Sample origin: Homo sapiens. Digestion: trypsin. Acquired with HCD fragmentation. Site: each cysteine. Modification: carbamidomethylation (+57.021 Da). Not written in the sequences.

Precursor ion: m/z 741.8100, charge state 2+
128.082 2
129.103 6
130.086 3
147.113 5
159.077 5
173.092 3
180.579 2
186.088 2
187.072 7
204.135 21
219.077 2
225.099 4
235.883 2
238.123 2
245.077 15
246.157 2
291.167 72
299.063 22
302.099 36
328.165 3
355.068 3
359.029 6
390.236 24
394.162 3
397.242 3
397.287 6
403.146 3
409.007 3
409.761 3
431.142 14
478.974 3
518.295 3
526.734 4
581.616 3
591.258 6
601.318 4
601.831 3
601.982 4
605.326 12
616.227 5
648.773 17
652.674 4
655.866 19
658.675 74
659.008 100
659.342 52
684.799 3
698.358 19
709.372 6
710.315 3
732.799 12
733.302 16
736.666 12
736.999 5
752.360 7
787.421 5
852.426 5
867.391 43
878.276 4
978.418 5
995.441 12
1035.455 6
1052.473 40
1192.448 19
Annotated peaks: {"147.113": "y1 +K", "204.135": "y2 +G", "291.167": "y3 +S", "390.236": "y4 +V", "518.295": "y5 +Q", "605.326": "y6 +S", "752.360": "y7 +M[+15.9949]", "867.391": "y8 +D", "995.441": "y9 +Q", "1052.473": "y10 +G", "526.734": "y10^2", "591.258": "y11^2 +E", "648.773": "y12^2 +D", "187.072": "b2 +DA", "302.099": "b3 +D", "431.142": "b4 +E", "616.227": "b6 +GQ", "878.276": "b8 +DM[+15.9949]", "1192.448": "b11 +SQV", "129.103": "y1-H2O", "130.086": "y1-NH3", "978.418": "y9-NH3", "1035.455": "y10-NH3", "159.077": "a2", "403.146": "a4", "732.799": "parent-H2O^2", "733.302": "parent-NH3^2", "186.088": "internal GQ", "245.077": "internal DE"}
Ranked matches:
1. DADEGQDM[+15.9949]SQVSGK (99%)
Modifications: oxidation on M8 | Elemental formula: C56H91N17O28S | Calculated monoisotopic mass: 1481.5940 Da | Error: +7.7 ppm | Backbone bonds with an ion: 12 of 13 | From protein: DNA-binding protein Ikaros (IKZF1, Q13422) | Taxon: Homo sapiens